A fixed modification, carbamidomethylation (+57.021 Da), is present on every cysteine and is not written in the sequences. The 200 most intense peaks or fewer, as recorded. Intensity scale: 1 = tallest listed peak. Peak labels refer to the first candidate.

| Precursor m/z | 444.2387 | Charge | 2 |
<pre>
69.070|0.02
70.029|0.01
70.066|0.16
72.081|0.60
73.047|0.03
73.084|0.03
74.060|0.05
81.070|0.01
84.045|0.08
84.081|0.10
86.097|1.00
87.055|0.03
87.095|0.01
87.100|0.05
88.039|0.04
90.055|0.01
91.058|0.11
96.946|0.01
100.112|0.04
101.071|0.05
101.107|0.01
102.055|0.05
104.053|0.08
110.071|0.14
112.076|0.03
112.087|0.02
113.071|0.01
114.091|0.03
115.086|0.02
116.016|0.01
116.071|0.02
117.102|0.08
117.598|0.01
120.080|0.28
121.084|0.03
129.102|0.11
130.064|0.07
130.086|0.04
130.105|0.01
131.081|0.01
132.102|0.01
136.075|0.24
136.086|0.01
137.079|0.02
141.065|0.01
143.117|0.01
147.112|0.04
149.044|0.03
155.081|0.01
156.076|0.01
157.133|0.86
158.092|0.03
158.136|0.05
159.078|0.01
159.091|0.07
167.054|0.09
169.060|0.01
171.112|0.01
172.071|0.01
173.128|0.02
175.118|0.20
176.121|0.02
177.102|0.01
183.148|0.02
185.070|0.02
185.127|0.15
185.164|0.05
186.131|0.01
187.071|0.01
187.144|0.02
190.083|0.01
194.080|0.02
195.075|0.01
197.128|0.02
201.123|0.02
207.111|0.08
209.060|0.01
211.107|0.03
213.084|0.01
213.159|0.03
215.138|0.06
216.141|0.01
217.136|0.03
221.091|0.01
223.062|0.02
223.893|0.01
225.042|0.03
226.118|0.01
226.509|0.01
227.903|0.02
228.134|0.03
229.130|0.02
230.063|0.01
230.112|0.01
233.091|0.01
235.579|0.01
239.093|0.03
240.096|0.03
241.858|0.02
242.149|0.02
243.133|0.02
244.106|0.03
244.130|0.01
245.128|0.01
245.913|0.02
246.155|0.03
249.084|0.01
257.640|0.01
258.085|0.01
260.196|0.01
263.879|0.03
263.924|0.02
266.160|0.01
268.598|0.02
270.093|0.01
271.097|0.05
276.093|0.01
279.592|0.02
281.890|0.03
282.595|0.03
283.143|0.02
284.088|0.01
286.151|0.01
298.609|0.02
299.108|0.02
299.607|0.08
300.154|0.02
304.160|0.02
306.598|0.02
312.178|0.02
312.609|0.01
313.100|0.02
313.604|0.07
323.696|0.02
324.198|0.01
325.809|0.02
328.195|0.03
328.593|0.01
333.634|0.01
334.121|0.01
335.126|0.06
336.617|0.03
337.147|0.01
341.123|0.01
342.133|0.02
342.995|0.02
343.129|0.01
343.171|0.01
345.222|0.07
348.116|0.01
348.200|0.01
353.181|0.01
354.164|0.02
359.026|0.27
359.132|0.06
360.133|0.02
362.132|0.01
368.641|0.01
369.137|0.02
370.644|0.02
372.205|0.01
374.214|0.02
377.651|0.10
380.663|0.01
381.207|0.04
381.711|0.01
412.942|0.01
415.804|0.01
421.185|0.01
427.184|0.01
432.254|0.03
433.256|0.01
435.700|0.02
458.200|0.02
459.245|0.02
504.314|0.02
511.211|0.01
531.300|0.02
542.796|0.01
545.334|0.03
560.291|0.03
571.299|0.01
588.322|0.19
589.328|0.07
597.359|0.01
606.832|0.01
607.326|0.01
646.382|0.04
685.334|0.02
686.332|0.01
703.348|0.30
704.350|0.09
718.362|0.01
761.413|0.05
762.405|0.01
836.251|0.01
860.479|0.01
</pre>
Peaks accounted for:
imm. L/I: 86.097
a2: 157.133
imm. V: 72.081
y6: 703.348
y1: 175.118
y5: 588.322
b2: 185.127
y6 isotope: 704.350
y5 isotope: 589.328
imm. W: 159.091
y3: 345.222
int DGW: 359.132
a2 isotope: 158.136
imm. L/I isotope: 87.100
imm. D: 88.039
int GW: 244.106
y1-NH3: 158.092
y3-NH3: 328.195
imm. V isotope: 73.084
y2: 246.155
b3: 300.154
y6-H2O: 685.334
int DGWV: 458.200
y4: 531.300
imm. R-NH3: 112.087
y1 isotope: 176.121
int DGW isotope: 360.133
y2-NH3: 229.130
int VA: 171.112
y5-NH3: 571.299
y4-NH3 2+: 257.640
int VA-CO: 143.117
y6-H2O 2+: 343.171
y6-H2O isotope: 686.332
y5-NH3 2+: 286.151
b2 isotope: 186.131
Assignment: AIDGWVAR, probability 0.99
Mods: none
Theoretical neutral mass: 886.4661 Da
Error: -3.7 ppm
Explained intensity: 46%
Bonds covered: 6 of 7
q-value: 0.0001
Species: Nitrospira moscoviensis
Neutral mass: 886.463 Da
Order not shown by the fragments: A1-I2
Probably mixed in: VQELVDTLKER, 3+, precursor 443.92. Ions: b2 228.134, y2 304.160, y3 432.254, y4 545.334, y5 646.382, y6 761.413, y7 860.479

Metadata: Derived from Nitrospira moscoviensis. Sample conditions: run type: fraction series; strain: M-1; genome: NZ_CP011801.1; material: cells; medium: NOB mineral salts medium with nitrite; setting: membrane bioreactor, steady state; extract: soluble protein fraction, high pH reversed-phase fractionated; fraction: high pH fraction 4. The protease used was trypsin. MS/MS acquired on Q Exactive.